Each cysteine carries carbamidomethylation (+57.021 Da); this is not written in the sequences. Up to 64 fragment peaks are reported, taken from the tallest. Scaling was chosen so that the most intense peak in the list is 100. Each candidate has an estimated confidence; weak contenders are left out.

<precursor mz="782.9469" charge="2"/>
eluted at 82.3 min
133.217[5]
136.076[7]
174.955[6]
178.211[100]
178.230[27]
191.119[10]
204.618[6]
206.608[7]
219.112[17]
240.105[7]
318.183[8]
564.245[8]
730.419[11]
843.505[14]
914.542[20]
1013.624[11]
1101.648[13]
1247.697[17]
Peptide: AFVFSVALAEINRK
Estimated probability: 90%
Mods: none | Precursor mass error: +1.2 ppm | Cleavages seen: 6 of 13 | Protein: UPF0547 protein C16orf87 (C16orf87, Q6PH81) | Location: 133-146 | Taxon: Homo sapiens | Neutral mass: 1563.879 Da
Assigned peaks: a2 at 191.12; b2 at 219.11; b3 at 318.18; y6 at 730.42; y7 at 843.51; y8 at 914.54; y9 at 1013.62; y11 at 1247.70

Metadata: The sample material stems from Homo sapiens. Experimental condition: strain: HEK293T; material: cells; genotype: mysterin RING finger and RZ finger mutant (H4014N/H4509A) overexpression; extract: K-ε-GG ubiquitin remnant peptide enrichment. Proteolysis: trypsin. Instrument: Orbitrap Fusion Lumos; fragmentation: HCD.